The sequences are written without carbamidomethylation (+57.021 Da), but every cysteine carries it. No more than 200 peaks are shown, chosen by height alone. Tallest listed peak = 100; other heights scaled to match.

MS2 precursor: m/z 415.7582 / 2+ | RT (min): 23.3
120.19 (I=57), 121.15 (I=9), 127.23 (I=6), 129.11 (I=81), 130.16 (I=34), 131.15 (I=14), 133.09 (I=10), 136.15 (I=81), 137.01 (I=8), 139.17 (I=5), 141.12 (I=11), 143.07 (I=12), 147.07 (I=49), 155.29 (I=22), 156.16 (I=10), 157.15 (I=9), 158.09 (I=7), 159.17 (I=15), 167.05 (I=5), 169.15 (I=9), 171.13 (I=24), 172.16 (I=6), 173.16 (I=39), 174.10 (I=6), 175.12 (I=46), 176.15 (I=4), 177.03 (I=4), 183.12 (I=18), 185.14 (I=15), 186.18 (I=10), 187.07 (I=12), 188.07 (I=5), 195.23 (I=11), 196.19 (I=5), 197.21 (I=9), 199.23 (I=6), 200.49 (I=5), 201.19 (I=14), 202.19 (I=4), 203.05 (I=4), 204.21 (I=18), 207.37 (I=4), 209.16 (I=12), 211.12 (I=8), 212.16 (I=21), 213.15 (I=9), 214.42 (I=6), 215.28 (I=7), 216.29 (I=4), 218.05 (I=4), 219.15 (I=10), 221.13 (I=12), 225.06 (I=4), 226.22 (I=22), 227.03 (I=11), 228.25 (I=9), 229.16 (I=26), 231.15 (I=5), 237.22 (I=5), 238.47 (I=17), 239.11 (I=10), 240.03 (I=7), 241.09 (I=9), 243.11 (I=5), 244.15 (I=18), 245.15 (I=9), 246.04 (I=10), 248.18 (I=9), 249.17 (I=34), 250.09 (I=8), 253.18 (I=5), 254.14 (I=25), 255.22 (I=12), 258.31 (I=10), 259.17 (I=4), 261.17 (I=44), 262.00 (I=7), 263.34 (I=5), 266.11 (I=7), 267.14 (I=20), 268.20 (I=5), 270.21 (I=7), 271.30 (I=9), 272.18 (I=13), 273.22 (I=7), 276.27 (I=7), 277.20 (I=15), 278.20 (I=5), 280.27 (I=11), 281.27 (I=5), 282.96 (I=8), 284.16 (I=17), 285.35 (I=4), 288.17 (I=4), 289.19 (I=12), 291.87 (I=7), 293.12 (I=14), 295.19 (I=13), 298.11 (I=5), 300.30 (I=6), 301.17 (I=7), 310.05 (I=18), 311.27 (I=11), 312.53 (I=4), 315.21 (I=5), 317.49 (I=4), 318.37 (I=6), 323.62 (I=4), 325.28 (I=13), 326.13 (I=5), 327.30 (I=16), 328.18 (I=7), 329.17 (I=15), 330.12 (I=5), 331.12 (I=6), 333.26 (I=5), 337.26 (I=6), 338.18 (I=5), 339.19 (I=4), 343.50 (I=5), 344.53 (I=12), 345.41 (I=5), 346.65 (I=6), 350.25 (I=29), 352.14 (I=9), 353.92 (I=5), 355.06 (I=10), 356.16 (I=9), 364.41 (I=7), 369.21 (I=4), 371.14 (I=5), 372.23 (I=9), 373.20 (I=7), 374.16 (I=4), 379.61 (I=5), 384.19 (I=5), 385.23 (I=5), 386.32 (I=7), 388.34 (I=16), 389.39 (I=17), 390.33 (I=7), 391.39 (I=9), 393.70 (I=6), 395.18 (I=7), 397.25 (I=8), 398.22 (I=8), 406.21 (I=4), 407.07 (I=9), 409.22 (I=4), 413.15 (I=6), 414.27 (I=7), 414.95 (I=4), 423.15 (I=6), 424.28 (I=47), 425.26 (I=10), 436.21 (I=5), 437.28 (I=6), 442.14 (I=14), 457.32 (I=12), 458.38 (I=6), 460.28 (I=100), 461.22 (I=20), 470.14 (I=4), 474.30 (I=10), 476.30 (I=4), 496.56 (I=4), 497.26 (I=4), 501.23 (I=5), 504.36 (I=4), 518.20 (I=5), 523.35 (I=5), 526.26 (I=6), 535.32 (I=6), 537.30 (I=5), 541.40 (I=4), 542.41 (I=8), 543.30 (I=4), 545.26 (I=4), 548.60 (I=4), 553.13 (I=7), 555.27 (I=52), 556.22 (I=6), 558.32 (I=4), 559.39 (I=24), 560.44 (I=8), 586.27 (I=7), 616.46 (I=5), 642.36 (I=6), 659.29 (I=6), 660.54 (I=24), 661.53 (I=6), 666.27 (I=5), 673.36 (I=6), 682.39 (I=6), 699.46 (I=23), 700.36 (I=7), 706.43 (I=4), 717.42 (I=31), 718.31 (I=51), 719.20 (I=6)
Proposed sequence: IGLSALTR
P(correct): 99%
Modifications: none; Formula: C36H67N11O11; Intensity explained: 17%; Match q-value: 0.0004; Protein: Olfactory receptor 51D1 (OR51D1, Q8NGF3); Location: 157-164; Residues the ladder does not order: A5-L6
Ions assigned: a2 at 143.07, b2 at 171.13, y1 at 175.12, y2 at 276.27, b3 at 284.16, y3-NH3 at 372.23, b5-H2O at 424.28, b5-H2O iso1 at 425.26, y4 at 460.28, y4 iso1 at 461.22, b6-H2O at 537.30, b6 at 555.27, b6 iso1 at 556.22, y7-H2O at 699.46, y7 at 717.42

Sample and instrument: The sample derives from Homo sapiens. Conditions of this sample: material: cerebrospinal fluid; time: first demyelinating attack. Protein cleavage by trypsin. Instrument: Orbitrap Fusion. Fragment masses are of low resolution, good to about 0.5 m/z.